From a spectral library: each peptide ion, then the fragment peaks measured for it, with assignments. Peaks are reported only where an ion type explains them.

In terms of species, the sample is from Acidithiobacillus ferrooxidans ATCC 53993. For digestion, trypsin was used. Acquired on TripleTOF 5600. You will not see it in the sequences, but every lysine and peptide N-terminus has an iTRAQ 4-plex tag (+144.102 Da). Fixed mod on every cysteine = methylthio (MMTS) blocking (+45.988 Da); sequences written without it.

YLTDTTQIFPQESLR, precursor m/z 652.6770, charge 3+
101.07(35) [Q immonium]
120.08(135) [F immonium]
145.11(87) [tag ion]
175.12(71) [y1]
226.12(120) [PQ internal]
230.11(38) [TQ internal]
280.18(74) [a1]
288.20(38) [y2]
308.17(213) [b1]
355.16(104) [PQE internal]
358.21(28) [y3-17]
365.20(59) [y6^2+]
375.24(122) [y3]
393.27(28) [a2]
421.26(155) [b2]
442.19(65) [PQES internal]
487.26(31) [y4-17]
504.28(250) [y4]
522.30(105) [b3]
615.31(63) [y5-17]
619.32(59) [b4-18]
632.34(172) [y5]
637.33(569) [b4]
711.38(31) [y6-18]
712.37(102) [y6-17]
720.37(230) [b5-18]
729.39(1000) [y6]
738.38(177) [b5]
821.42(180) [b6-18]
839.43(77) [b6]
859.44(43) [y7-17]
876.46(427) [y7]
949.47(102) [b7-18]
967.49(148) [b7]
989.55(173) [y8]
1080.57(28) [b8]
1100.58(29) [y9-17]
1117.59(47) [y9]
How sure: confident

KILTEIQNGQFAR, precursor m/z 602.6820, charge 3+
145.11(311) [tag ion]
175.12(369) [y1]
246.16(172) [y2]
265.70(299) [b2^2+]
300.13(332) [QNG internal]
393.23(281) [y3]
417.31(586) [b1]
502.39(209) [a2]
521.28(182) [y4]
530.38(478) [b2]
578.30(685) [y5]
615.48(438) [a3]
643.48(393) [b3]
675.32(250) [y6-17]
692.34(1000) [y6]
726.51(769) [b4-18]
744.53(195) [b4]
803.38(743) [y7-17]
820.41(938) [y7]
845.57(183) [a5]
855.55(305) [b5-18]
873.57(732) [b5]
933.49(383) [y8]
1044.54(224) [y9-18]
1062.55(169) [y9]
1163.59(331) [y10]
How sure: confident

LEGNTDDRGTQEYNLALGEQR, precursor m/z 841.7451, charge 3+
112.09(264) [R-17 immonium]
303.18(801) [y2]
387.24(206) [b2]
489.24(415) [y4]
558.31(260) [b4]
602.34(455) [y5]
673.36(423) [y6]
774.38(583) [b6]
869.40(436) [b14^2+]
900.48(734) [y8]
1046.53(725) [b18^2+]
1192.60(391) [y10]
1320.65(289) [y11]
1460.67(246) [b12]
1478.72(408) [y13]
1634.81(501) [y14]
1720.75(214) [b14-17]
1749.87(1000) [y15]
2137.00(778) [y19]
2266.02(933) [y20]
How sure: confident

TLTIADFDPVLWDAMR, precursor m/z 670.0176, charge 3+
120.08(825) [F immonium]
175.12(393) [y1]
218.16(205) [a1]
246.15(319) [b1]
359.24(363) [b2]
360.15(283) [FDP internal]
377.19(775) [y3]
442.28(949) [b3-18]
460.29(606) [b3]
555.37(414) [b4-18]
573.36(396) [b4]
644.41(229) [b5]
678.31(1000) [y5]
759.44(802) [b6]
791.39(987) [y6]
890.46(542) [y7]
987.52(819) [y8]
1021.54(612) [b8]
How sure: confident